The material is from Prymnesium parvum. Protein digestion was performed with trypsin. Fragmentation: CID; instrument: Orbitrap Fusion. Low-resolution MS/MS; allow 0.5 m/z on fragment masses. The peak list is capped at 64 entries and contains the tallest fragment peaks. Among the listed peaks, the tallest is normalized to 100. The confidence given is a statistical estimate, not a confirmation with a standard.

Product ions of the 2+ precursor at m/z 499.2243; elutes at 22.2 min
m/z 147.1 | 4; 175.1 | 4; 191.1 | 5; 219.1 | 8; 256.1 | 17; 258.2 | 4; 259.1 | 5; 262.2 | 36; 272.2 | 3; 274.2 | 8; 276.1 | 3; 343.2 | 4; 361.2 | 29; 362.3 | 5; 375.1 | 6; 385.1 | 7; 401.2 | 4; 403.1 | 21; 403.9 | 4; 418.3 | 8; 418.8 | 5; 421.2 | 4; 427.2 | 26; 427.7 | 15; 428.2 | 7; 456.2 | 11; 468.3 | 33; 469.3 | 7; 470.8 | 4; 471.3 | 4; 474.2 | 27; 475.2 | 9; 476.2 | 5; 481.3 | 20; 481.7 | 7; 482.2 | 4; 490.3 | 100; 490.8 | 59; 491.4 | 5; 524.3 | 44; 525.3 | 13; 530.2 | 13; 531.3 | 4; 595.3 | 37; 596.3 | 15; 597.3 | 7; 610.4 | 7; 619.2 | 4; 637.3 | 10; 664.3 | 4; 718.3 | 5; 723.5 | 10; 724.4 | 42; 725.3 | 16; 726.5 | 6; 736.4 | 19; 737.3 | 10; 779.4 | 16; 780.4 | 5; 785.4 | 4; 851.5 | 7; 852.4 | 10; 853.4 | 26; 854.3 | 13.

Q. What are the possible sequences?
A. GSEEAYVDK
Reliability: almost certain
Not ruled out: none

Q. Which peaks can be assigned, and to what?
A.
- y1, 147.1
- b3-H2O, 256.1
- y2, 262.2
- b3, 274.2
- y3-H2O, 343.2
- y3, 361.2
- y3 M+1, 362.3
- b4-H2O, 385.1
- b4, 403.1
- b4 M+1, 403.9
- y7(2+), 427.2
- b5-H2O, 456.2
- y8(2+), 470.8
- b5, 474.2
- b5 M+1, 475.2
- p-H2O(2+), 490.3
- y4, 524.3
- y4 M+1, 525.3
- y5, 595.3
- y5 M+1, 596.3
- b6-H2O, 619.2
- b6, 637.3
- b7-H2O, 718.3
- y6, 724.4
- y6 M+1, 725.3
- b7, 736.4
- b7 M+1, 737.3
- y7, 853.4
- y7 M+1, 854.3

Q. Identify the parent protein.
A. Uncharacterized protein (AB1Y20_023197, A0AB34JER7), residues 521 to 529.

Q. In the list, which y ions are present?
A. y1, y2, y3, y4, y5, y6, y7 and y8.